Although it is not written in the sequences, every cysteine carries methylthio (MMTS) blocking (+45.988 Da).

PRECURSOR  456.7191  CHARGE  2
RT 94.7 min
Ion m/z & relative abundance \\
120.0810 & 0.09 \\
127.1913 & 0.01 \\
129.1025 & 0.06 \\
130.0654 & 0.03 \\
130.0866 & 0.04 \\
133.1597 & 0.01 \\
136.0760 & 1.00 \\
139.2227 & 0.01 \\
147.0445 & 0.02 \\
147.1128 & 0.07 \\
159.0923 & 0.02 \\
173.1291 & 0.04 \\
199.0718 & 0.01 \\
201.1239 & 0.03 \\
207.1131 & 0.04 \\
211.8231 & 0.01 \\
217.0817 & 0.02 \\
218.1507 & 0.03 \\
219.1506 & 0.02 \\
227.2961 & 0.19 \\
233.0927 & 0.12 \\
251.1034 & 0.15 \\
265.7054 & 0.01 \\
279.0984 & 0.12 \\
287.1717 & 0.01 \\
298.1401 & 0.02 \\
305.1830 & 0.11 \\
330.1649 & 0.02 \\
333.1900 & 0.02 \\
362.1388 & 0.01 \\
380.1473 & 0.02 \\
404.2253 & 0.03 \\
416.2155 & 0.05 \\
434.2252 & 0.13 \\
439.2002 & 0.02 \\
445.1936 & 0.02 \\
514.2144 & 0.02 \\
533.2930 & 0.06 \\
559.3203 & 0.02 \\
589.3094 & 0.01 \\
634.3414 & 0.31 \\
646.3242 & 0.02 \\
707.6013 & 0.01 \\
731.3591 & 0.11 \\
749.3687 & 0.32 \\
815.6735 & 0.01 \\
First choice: YDTVESAK
Estimated probability: 0.99
Molecular formula: C39H61N9O16
Mass error: +0.0 ppm
Explained intensity: 77%
Bonds covered: 7 of 7
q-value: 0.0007
Neutral mass: 911.424 Da
Peptide ends: one end was not made by the enzyme
Annotation: [(129.1025, "y1-H2O"), (130.0866, "y1-NH3"), (136.0760, "Y immonium"), (147.1128, "y1"), (199.0718, "internal DT-H2O"), (201.1239, "y2-NH3"), (217.0817, "internal DT"), (218.1507, "y2"), (251.1034, "a2"), (279.0984, "b2"), (287.1717, "y3-H2O"), (305.1830, "y3"), (330.1649, "internal TVE"), (362.1388, "b3-H2O"), (380.1473, "b3"), (416.2155, "y4-H2O"), (434.2252, "y4"), (445.1936, "internal DTVE"), (533.2930, "y5"), (634.3414, "y6"), (731.3591, "y7-H2O"), (749.3687, "y7")]

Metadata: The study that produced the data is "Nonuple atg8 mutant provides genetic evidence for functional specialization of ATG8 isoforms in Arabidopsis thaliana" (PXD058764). The sample comes from Arabidopsis thaliana. The sample: strain: Col-0; material: seedlings, 7-day-old; extract: streptavidin pull-down of biotinylated proteins, on-bead trypsin digest. Enzymatic digestion was performed using trypsin. Mass spectrometer Orbitrap Exploris 480, fragmentation HCD.